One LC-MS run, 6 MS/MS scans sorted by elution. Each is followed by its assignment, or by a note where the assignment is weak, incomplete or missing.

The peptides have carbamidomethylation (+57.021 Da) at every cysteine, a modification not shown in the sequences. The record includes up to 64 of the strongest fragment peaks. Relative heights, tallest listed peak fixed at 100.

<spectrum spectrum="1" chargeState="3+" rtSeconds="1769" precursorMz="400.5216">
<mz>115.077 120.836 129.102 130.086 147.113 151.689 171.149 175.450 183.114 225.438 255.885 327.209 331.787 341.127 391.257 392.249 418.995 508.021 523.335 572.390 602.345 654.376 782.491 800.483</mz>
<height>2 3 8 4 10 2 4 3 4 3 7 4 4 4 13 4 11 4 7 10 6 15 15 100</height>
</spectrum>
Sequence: no confident match

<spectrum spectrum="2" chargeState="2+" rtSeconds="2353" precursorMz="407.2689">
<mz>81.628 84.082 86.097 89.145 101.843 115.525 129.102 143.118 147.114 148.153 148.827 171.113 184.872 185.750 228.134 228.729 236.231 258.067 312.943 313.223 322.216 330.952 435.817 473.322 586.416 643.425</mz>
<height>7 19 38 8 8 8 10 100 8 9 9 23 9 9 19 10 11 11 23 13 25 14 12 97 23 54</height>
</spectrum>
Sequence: GLGIAVRK
Match probability: 0.65
Fragment matches: 143.118 a2 | 473.322 y4 | 643.425 y6 | 86.097 imm(L/I) | 322.216 y6²⁺ | 171.113 b2 | 228.134 b3 | 84.082 imm(K-NH3) | 129.102 y1-H2O | 147.114 y1

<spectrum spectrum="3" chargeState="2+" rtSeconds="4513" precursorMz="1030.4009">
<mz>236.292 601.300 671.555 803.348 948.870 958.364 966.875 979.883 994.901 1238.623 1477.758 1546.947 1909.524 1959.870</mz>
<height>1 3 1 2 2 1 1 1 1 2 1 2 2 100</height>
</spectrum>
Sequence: unknown

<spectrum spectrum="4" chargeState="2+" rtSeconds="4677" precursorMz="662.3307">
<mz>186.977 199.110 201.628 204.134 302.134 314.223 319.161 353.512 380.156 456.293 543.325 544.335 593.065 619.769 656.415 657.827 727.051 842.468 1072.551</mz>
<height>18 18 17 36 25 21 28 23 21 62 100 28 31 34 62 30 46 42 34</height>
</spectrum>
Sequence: none found

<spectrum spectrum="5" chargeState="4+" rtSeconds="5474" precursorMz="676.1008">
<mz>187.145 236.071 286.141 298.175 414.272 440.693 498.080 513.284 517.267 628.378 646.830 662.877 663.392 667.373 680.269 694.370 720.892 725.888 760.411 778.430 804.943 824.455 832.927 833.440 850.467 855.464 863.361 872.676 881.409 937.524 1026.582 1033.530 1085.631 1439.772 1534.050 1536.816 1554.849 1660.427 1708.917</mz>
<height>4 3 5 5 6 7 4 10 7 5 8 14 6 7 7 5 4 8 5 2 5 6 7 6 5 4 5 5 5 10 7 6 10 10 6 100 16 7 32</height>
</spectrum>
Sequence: unidentified

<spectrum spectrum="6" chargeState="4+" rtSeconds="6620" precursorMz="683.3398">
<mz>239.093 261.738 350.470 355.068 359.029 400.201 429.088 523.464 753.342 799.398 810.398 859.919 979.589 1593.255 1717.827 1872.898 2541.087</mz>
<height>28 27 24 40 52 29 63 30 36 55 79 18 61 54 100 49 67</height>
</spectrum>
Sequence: RDGLEDYIRDNTGLVVDPYFSGTK
Match probability: 0.60
Fragment matches: 1717.827 b15 | 799.398 y7 | 753.342 b13²⁺ | 400.201 y7²⁺

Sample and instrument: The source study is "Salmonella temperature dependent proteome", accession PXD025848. Species of origin: Salmonella enterica subsp. enterica serovar Typhimurium str. 14028S. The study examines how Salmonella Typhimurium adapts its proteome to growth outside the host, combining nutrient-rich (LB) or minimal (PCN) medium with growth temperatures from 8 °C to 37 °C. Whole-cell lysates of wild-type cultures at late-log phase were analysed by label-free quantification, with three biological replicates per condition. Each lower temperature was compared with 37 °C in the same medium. Sample conditions: strain: 14028s (NCTC 12023); genotype: wild type; material: whole cell lysate; treatment: growth temperature 20 °C; medium: LB medium. Digestion enzyme: trypsin. The instrument was Q Exactive.